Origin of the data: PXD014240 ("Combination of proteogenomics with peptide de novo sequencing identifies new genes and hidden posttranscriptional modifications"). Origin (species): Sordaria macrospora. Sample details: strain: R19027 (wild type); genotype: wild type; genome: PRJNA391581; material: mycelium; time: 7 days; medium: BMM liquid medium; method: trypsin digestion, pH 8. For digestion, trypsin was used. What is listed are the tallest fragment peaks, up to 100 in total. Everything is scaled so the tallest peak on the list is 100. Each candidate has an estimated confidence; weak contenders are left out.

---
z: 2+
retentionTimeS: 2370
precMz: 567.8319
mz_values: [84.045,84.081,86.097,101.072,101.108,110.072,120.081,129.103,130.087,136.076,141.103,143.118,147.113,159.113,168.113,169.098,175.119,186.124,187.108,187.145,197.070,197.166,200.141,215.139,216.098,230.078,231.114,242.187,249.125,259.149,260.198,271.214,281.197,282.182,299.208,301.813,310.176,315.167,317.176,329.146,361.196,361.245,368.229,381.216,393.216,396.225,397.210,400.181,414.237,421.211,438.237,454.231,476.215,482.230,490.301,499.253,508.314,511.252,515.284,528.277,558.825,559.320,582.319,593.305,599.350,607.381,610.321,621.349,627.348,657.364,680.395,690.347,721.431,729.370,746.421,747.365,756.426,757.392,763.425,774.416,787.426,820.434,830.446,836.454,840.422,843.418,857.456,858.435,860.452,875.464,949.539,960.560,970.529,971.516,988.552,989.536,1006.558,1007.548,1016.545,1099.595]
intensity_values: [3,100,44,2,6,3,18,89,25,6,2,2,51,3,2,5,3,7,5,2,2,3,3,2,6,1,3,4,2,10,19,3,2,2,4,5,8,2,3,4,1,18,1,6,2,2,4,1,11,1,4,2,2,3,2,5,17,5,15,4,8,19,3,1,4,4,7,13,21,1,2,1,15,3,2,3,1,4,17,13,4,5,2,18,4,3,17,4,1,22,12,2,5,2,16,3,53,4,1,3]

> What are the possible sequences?
KGIDNVFTLK
Conf.: 0.99

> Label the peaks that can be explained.
84.081 immonium K-NH3
129.103 y1-H2O
1006.558 y9
147.113 y1
86.097 immonium L/I
130.087 y1-NH3
875.464 b8
627.348 b6
260.198 y2
559.320 precursor-NH3++
836.454 y7
120.081 immonium F
361.245 y3
508.314 y4
857.456 b8-H2O
988.552 b9
721.431 y6
774.416 b7
949.539 y8
414.237 b4
558.825 precursor-H2O++
610.321 b6-NH3
186.124 b2
101.108 a1
169.098 b2-NH3
970.529 b9-H2O
511.252 b5-NH3
299.208 b3
242.187 y2-H2O
599.350 a6
858.435 b8-NH3
528.277 b5
607.381 y5
397.210 b4-NH3
329.146 int. DNV
438.237 b8++
757.392 b7-NH3
271.214 a3
231.114 int. FT-H2O
989.536 y9-NH3
490.301 y4-H2O
187.145 int. TL-CO
971.516 b9-NH3
281.197 b3-H2O
249.125 int. FT
168.113 b2-H2O
960.560 a9
396.225 b4-H2O
282.182 b3-NH3
215.139 int. TL
746.421 a7
476.215 int. DNVF
400.181 int. GIDN
230.078 int. DN

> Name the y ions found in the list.
y1, y2, y3, y4, y5, y6, y7, y8 and y9.

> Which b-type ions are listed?
b2, b3, b4, b5, b6, b7, b8 and b9.

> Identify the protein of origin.
Uncharacterized protein (SMACR_07339, A0A8S8ZD72), residues 106 to 115.